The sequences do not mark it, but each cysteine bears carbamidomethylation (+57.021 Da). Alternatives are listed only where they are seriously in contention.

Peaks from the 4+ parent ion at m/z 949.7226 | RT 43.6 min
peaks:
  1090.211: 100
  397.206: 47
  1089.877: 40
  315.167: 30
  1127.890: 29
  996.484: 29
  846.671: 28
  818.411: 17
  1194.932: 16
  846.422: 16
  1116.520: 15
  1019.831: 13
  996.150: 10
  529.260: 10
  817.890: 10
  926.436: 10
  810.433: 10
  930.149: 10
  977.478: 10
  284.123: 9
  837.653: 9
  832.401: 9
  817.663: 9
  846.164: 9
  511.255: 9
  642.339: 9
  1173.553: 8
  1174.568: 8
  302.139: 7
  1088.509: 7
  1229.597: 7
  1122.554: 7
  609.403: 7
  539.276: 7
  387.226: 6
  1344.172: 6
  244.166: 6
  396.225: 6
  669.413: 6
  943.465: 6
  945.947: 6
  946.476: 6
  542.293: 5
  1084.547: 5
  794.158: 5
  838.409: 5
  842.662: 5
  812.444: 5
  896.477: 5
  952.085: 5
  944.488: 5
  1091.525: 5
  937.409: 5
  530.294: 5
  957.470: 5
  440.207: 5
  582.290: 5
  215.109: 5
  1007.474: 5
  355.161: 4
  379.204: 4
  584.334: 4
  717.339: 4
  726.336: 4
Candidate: DVSINPLAGSGVLDLIGYNYAHQTFEHHLENFPK, probable
Precursor error: -2.1 ppm | Explained intensity: 51% | Backbone bonds with an ion: 8 of 33 | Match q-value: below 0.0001 | Neutral mass: 3794.861 Da | Residues whose order the peaks leave open: D1-I4, P6-L7, G9-D14, G17-A21, H22-F32, P33-K34
Peak labels: [(244.166, "y2"), (832.401, "y13 2+"), (1116.520, "y18 2+"), (1229.597, "y20 2+"), (996.150, "y26 3+"), (1019.831, "y27 3+"), (1089.877, "y29 3+"), (1127.890, "y30 3+"), (529.260, "b5"), (810.433, "b8"), (284.123, "b3-H2O"), (397.206, "b4-H2O"), (315.167, "int SIN"), (396.225, "int NPLA"), (996.484, "y26 3+ iso1"), (1090.211, "y29 3+ iso1")]

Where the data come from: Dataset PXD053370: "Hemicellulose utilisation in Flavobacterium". In terms of species, the sample is from Flavobacterium sp. F52. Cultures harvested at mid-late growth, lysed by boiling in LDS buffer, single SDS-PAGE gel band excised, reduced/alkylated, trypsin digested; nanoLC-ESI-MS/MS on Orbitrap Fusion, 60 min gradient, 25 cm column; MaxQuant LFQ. Sample conditions: strain: DSM2064 (UW101); material: whole cells; medium: minimal A medium with xyloglucan. The proteins had been digested by trypsin. Data were collected on Orbitrap Fusion.